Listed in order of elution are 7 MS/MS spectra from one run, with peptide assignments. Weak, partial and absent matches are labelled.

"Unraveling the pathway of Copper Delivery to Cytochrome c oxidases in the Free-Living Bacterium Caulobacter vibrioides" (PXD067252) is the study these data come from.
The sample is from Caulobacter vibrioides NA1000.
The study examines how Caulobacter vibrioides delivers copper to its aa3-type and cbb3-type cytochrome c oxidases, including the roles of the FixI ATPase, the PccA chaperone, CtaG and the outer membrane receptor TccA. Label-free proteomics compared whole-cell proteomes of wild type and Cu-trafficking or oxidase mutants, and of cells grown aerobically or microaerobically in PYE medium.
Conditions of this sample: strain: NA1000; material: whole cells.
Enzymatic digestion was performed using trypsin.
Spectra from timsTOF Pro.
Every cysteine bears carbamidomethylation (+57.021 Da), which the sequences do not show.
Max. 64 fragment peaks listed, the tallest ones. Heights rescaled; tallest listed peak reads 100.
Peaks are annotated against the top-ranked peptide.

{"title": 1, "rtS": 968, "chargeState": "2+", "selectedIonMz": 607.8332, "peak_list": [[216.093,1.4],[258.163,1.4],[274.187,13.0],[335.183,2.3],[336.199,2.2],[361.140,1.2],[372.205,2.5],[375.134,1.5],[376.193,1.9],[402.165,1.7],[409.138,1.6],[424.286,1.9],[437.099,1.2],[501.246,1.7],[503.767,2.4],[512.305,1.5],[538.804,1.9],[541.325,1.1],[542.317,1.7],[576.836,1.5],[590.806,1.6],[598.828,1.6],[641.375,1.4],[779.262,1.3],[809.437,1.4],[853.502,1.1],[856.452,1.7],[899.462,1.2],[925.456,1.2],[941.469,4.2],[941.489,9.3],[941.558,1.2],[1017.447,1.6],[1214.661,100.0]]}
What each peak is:
274.19	y2
598.83	precursor-H2O²⁺
641.38	b6
809.44	b9-NH3
941.49	b10
1214.66	precursor
Leading candidate: RQLAATGGADVR (0.60)

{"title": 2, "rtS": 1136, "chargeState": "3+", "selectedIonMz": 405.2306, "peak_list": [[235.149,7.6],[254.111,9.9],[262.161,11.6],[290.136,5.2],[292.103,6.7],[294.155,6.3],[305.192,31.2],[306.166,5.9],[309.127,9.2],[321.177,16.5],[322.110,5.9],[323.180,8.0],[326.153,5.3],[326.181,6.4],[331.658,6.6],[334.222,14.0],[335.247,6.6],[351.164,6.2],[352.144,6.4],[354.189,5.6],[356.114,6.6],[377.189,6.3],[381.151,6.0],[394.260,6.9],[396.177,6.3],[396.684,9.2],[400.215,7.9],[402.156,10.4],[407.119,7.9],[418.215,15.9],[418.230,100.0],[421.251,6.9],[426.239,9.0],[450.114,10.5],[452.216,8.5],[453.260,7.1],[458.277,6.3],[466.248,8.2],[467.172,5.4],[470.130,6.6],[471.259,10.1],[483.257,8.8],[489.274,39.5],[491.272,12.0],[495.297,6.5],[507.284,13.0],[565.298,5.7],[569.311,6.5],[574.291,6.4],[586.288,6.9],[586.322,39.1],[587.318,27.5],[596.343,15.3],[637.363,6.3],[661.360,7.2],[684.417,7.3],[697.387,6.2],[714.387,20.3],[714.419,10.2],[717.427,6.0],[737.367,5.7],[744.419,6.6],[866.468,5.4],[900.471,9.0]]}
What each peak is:
321.18	y3
400.22	y4-H2O
418.23	y4
426.24	int. EKPA
471.26	y5-H2O
489.27	y5
507.28	y10²⁺
586.32	y6
697.39	y7-NH3
714.42	y7
900.47	y9
Leading candidate: SLIGEKPAPSSK (0.99)
Backbone bonds with an ion: 7 of 11
Source protein: Thioredoxin (CCNA_00109, A0A0H3C5Z7)

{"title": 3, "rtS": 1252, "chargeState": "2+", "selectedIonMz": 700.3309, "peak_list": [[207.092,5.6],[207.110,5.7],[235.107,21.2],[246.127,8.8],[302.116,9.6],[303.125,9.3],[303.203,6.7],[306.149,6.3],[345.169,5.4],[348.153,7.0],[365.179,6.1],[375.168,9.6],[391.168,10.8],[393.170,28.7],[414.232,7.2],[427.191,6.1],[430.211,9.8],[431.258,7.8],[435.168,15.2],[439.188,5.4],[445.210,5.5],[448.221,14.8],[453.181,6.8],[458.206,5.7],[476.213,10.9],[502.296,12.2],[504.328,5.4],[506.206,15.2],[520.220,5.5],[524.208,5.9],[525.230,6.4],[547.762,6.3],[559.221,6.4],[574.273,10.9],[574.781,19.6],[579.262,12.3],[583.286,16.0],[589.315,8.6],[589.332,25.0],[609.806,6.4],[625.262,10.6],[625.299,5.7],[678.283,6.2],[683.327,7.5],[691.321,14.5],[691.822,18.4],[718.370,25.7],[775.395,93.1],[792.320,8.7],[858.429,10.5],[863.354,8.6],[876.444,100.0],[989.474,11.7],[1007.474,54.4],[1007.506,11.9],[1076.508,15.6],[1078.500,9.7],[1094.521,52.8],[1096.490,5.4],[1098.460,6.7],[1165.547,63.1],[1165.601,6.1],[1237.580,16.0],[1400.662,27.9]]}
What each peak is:
207.11	a2
235.11	b2
303.20	y3
306.15	b3
365.18	a4
375.17	b4-H2O
393.17	b4
414.23	y4-NH3
430.21	y9-NH3²⁺
431.26	y4
502.30	y5
506.21	b5-H2O
524.21	b5
547.76	y11²⁺
574.27	y12-H2O²⁺
583.29	y12²⁺
589.33	y6
625.26	b6
691.32	precursor-H2O²⁺
691.82	precursor-NH3²⁺
718.37	y7
775.40	y8
858.43	y9-H2O
876.44	y9
989.47	y10-H2O
1007.47	y10
1076.51	y11-H2O
1094.52	y11
1165.55	y12
Leading candidate: YAASMTGESAQGVK (0.99)
Backbone bonds with an ion: 10 of 13
Source protein: Methyl-accepting chemotaxis protein (CCNA_02935, A0A0H3CDH1)

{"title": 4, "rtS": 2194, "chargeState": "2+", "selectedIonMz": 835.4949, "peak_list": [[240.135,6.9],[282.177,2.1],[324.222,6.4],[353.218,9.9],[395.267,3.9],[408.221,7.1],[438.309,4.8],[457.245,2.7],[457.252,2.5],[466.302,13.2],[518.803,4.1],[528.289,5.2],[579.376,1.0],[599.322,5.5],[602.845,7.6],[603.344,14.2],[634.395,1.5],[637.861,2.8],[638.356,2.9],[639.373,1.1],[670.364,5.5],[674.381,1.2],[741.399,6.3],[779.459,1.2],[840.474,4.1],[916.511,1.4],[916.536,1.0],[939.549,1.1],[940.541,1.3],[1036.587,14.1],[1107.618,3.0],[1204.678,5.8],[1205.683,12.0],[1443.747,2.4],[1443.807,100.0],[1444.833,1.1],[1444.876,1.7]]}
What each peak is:
240.14	int. PAA
324.22	b3
353.22	int. IPAA
395.27	b4
408.22	int. PAAPA
438.31	a5
457.25	y4
466.30	b5
518.80	y11²⁺
528.29	y5
599.32	y6
602.85	y13²⁺
634.40	b7
638.36	y14²⁺
670.36	y7
741.40	y8
840.47	y9
939.55	y10
1036.59	y11
1107.62	y12
1204.68	y13
1443.81	y16
Leading candidate: LIPAAPAPVVAAAAPNAR (0.99)
Backbone bonds with an ion: 13 of 17
Source protein: Helix-turn-helix DNA-binding protein RodZ (rodZ, A0A0H3C4V7)

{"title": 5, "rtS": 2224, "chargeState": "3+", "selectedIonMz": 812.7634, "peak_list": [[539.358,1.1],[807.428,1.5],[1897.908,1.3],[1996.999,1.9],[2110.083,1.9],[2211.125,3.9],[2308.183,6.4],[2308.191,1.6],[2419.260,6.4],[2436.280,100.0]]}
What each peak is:
539.36	b5
1997.00	y17
2110.08	y18
2211.13	y19
2308.18	y20
2436.28	precursor
Leading candidate: KPTLVYEERPVELLYSTGADR (0.90)
Backbone bonds with an ion: 5 of 20
Source protein: Outer membrane protein assembly factor BamD (bamD, Q9A6U9)

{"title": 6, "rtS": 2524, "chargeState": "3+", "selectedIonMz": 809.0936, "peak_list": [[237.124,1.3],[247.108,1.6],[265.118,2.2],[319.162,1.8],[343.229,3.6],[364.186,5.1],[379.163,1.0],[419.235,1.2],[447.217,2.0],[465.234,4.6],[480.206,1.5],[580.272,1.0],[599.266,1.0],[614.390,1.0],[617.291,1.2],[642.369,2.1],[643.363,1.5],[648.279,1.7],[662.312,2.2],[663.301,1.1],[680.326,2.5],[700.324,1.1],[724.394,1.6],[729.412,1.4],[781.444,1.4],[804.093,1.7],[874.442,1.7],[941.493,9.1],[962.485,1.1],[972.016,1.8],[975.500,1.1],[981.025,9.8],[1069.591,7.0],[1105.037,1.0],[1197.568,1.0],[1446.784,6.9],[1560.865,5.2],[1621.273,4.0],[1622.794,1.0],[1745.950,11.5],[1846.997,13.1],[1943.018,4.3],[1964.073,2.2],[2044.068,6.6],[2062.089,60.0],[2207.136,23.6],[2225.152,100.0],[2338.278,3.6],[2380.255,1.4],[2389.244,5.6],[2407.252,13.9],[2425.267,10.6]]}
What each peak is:
237.12	int. YT-CO
247.11	int. YT-H2O
265.12	int. YT
364.19	b3
379.16	int. YTN
465.23	b4
480.21	int. YTNT
599.27	int. PDDISA
614.39	y6
642.37	y12²⁺
662.31	b6-H2O
663.30	b6-NH3
680.33	b6
729.41	y7
941.49	y9
972.02	y17-H2O²⁺
981.03	y17²⁺
1069.59	y10
1446.78	y13
1745.95	y15
1847.00	y16
1943.02	y17-H2O
2044.07	y18-H2O
2062.09	y18
2207.14	y19-H2O
2225.15	y19
2425.27	precursor
Leading candidate: SLYTNTWLYTIKPDDISAPVK (0.99)
Backbone bonds with an ion: 11 of 20
Source protein: TonB-dependent receptor (CCNA_02910, A0A0H3CBS1)

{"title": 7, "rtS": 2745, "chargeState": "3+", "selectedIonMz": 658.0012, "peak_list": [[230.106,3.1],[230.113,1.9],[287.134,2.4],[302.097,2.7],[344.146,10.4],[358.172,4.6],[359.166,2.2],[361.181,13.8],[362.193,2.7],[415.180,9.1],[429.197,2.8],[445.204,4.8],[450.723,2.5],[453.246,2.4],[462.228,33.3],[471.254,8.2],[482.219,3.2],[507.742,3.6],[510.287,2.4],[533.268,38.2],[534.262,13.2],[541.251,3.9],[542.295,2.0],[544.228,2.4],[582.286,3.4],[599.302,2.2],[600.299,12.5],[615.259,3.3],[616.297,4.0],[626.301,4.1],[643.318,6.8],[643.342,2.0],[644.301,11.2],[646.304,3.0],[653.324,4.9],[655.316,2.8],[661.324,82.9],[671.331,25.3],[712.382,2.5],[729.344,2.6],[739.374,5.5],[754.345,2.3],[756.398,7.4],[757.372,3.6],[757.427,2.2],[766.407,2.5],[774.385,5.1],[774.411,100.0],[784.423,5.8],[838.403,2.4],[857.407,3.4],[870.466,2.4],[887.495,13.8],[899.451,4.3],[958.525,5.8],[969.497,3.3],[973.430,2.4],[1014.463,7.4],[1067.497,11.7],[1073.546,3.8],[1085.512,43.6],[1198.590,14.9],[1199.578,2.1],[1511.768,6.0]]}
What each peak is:
230.11	b2
287.13	b3
302.10	int. DDA
344.15	int. LDD
358.17	b4
361.18	y3
415.18	int. ALDD
429.20	int. EALD
445.20	y4-NH3
453.25	b5-H2O
462.23	y4
471.25	b5
533.27	y5
582.29	b6-H2O
600.30	b6
643.32	y6-H2O
643.34	a7
644.30	y6-NH3
653.32	b7-H2O
661.32	y6
671.33	b7
756.40	y7-H2O
757.37	y7-NH3
766.41	b8-H2O
774.41	y7
784.42	b8
870.47	y8-NH3
887.50	y8
899.45	b9
958.53	y9
1014.46	b10
1067.50	b11-H2O
1073.55	y10
1085.51	b11
1198.59	b12
Leading candidate: TQGALEALDDAILQATGER (0.99)
Backbone bonds with an ion: 15 of 18
Source protein: Short chain dehydrogenase (CCNA_01728, A0A0H3C836)